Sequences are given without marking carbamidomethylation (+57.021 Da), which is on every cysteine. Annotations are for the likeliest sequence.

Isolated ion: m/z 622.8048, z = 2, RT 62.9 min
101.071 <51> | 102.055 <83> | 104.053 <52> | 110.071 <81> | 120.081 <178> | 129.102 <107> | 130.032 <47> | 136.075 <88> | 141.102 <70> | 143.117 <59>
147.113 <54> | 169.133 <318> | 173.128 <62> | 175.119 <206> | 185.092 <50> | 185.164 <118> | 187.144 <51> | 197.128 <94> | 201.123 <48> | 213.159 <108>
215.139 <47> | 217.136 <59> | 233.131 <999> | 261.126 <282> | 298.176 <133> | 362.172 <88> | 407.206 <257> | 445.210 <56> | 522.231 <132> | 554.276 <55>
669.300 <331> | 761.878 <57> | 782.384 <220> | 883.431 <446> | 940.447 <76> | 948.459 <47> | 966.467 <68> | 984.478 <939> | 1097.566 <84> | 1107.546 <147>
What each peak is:
175.119  y1
407.206  y3
522.231  y4
669.300  y5
782.384  y6
883.431  y7
984.478  y8
1097.566  y9
261.126  b2
362.172  b3
966.467  y8-H2O
197.128  b2-CH4SO
298.176  b3-CH4SO
445.210  b4-H2O
233.131  a2
187.144  int(IT-CO)
215.139  int(IT)
104.053  immonium M
120.081  immonium F
Proposed peptide: M[+15.9949]ITTLFDTMR
Confidence in the match: 0.99
Precursor mass error: +0.8 ppm; Residues whose order the peaks leave open: T8-M9

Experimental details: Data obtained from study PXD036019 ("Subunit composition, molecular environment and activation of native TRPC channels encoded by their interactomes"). The study's record names Mus musculus and Rattus norvegicus. enzyme=trypsin.